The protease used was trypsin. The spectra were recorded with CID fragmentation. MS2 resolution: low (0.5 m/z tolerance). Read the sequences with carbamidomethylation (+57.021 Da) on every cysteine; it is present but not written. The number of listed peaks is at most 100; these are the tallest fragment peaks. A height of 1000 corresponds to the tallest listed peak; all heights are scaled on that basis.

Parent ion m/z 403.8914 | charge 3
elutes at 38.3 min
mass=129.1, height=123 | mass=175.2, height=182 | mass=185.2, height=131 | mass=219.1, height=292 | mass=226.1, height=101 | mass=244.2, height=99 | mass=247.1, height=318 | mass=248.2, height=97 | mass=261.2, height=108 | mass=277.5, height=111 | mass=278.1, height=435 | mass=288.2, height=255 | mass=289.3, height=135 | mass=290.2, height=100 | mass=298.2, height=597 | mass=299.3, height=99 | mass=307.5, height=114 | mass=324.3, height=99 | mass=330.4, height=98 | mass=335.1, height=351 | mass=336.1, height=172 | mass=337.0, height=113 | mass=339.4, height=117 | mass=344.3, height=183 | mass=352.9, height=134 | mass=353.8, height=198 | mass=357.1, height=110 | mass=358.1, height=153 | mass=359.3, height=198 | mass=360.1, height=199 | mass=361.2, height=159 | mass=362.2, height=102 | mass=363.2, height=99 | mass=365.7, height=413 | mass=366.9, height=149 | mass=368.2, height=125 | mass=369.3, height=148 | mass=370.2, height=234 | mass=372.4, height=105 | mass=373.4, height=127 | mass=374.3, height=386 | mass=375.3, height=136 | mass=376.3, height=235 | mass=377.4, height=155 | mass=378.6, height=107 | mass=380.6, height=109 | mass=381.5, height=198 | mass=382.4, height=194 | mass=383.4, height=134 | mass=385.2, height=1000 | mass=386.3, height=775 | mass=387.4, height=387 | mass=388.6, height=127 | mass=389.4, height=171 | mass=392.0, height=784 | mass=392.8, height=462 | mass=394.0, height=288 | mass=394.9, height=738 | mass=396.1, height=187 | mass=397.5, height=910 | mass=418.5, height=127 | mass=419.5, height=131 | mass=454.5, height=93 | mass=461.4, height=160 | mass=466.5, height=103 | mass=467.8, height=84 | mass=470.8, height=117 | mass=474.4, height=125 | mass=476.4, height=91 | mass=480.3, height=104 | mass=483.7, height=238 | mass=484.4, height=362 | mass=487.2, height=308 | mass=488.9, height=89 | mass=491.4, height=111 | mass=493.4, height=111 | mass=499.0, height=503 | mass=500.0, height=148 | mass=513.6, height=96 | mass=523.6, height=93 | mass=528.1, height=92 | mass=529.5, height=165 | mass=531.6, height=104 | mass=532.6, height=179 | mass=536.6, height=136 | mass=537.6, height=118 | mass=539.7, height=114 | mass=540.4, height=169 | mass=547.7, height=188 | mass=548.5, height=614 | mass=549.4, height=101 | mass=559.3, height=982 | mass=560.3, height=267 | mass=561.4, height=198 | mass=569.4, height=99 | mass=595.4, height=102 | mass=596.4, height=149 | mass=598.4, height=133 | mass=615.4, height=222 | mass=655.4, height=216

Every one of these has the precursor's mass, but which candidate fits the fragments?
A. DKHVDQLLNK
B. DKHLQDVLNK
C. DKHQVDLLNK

The answer is A, DKHVDQLLNK.

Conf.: high
Fragment assignments: 261.2 y2; 374.3 y3; 487.2 y4; 615.4 y5; 480.3 b4; 595.4 b5; 298.2 b5^2; 365.7 y6^2 or y9^3; 375.3 y3+i